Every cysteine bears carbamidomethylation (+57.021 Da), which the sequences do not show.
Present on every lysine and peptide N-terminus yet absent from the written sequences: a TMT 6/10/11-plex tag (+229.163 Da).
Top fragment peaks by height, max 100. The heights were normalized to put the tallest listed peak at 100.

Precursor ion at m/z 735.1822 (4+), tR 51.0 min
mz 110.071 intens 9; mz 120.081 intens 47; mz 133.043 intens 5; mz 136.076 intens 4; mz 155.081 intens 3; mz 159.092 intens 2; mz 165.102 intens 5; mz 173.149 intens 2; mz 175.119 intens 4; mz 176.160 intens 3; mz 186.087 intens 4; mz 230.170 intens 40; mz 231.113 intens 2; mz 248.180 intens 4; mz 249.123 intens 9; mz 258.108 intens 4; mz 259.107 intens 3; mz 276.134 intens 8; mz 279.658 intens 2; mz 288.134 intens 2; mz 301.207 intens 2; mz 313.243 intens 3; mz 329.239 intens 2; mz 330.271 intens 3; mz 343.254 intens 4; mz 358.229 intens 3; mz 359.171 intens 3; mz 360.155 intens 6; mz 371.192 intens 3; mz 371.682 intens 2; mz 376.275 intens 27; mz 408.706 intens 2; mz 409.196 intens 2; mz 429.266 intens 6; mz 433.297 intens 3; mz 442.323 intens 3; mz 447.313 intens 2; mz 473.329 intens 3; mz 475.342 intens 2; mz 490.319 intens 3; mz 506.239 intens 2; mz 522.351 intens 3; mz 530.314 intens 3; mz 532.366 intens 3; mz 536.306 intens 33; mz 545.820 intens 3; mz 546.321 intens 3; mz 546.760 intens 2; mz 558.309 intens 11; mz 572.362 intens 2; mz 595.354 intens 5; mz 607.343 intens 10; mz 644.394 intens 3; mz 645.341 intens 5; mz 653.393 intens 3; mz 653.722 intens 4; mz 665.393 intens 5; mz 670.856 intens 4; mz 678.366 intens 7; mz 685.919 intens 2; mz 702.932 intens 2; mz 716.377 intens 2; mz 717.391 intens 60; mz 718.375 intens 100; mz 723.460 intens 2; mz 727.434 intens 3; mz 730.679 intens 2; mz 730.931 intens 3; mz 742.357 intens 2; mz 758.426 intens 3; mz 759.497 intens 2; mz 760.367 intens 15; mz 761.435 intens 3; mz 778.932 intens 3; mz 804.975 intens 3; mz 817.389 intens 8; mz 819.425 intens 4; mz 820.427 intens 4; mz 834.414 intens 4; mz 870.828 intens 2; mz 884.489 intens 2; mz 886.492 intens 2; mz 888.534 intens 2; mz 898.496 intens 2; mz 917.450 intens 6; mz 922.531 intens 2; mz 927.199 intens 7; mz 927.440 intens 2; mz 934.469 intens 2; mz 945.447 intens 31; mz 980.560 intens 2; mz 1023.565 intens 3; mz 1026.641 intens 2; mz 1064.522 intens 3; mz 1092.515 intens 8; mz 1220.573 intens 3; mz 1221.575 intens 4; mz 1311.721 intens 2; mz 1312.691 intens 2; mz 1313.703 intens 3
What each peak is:
376.275: y1 +K
475.342: y2 +V
723.460: y4 +FT
980.560: y6 +QE
804.975: y10++
727.434: y13+++ +KVD
329.239: b1 +V
758.426: b6
665.393: b9++ +KVD
653.393: b13+++
730.679: p-H2O++++
730.931: p-NH3++++
120.081: imm F
230.170: intact tag
653.722: b13+++ isotope
Assignment: VSGLGDKVDVGKDQEFTVK, probability 90%
Formula: C120[13C]16H225N27[15N]4O39; Matched intensity: 22%; Source protein: Filamin-A (Flna, Q8BTM8); Species: Mus musculus; Precursor neutral mass: 2936.700 Da; Residues the ladder does not order: S2-D6, K7-D9, V10-D13, Q14-E15, F16-T17

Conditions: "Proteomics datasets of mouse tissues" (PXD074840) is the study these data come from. The sample is from Mus musculus. Conditions of this sample: strain: C57BL/6N; sex: male and female mixed in TMT set. Protein digestion was performed with trypsin. Recorded with HCD fragmentation (instrument: Orbitrap Exploris 240).